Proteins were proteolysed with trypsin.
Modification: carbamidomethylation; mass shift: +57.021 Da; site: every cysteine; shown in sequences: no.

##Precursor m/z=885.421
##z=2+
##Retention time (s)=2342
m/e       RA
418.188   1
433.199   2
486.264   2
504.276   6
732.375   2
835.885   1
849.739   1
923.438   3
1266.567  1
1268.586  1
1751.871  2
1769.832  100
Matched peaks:
y7-NH3^2: 418.188
b4-H2O: 486.264
b4: 504.276
b6: 732.375
y14^2: 835.885
y8: 923.438
y11: 1266.567
precursor: 1769.832
First choice: VKFEPMDANGEELYK
P(correct): 90%
Runners-up: none close
Molecular formula: C79H120N18O26S
Calculated monoisotopic mass: 1768.8342 Da
Intensity explained: 95%
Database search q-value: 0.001
Neutral mass: 1768.827 Da